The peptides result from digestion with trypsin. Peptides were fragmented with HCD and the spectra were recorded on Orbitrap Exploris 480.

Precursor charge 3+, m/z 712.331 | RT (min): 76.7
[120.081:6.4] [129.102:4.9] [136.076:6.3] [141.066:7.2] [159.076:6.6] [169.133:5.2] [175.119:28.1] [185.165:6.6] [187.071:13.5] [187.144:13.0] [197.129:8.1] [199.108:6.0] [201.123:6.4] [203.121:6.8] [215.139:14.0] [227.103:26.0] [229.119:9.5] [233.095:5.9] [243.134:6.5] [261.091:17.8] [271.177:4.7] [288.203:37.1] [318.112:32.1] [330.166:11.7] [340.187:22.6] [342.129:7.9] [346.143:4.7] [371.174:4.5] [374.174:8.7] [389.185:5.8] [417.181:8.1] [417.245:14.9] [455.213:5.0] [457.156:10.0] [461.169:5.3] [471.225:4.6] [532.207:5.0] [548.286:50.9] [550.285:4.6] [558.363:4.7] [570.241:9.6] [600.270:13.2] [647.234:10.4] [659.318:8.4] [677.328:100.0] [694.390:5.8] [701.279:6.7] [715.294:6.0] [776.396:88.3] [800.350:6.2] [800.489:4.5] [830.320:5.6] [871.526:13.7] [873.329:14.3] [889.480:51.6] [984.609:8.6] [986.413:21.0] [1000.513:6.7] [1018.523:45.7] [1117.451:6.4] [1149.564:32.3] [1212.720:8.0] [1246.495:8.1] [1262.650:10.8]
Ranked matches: {"ADMVDDPELMELVEMEIR": 0.99}
Modifications: none
Monoisotopic mass: 2133.9632 Da
Matched intensity: 84%
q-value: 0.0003
Observed mass: 2133.971 Da
Assignments:
| m/z | ion |
|---|---|
| 175.119 | y1 |
| 288.203 | y2 |
| 417.245 | y3 |
| 548.286 | y4 |
| 677.328 | y5 |
| 776.396 | y6 |
| 889.480 | y7 |
| 1018.523 | y8 |
| 1149.564 | y9 |
| 1262.650 | y10 |
| 187.071 | b2 |
| 318.112 | b3 |
| 417.181 | b4 |
| 532.207 | b5 |
| 647.234 | b6 |
| 873.329 | b8 |
| 986.413 | b9 |
| 1117.451 | b10 |
| 1246.495 | b11 |
| 271.177 | y2-NH3 |
| 659.318 | y5-H2O |
| 330.166 | y5-H2O++ |
| 1000.513 | y8-H2O |
| 159.076 | a2 |
| 389.185 | a4 |
| 199.108 | internal-PE-CO |
| 201.123 | internal-VE-CO |
| 215.139 | internal-EL-CO |
| 227.103 | internal-PE |
| 229.119 | internal-VE |
| 233.095 | internal-ME-CO |
| 243.134 | internal-EL |
| 261.091 | internal-ME |
| 340.187 | internal-PEL |
| 342.129 | internal-DPE |
| 346.143 | internal-DMV |
| 374.174 | internal-ELM |
| 455.213 | internal-DPEL |
| 457.156 | internal-DDPE |
| 461.169 | internal-DMVD |
| 471.225 | internal-PELM |
| 600.270 | internal-PELME |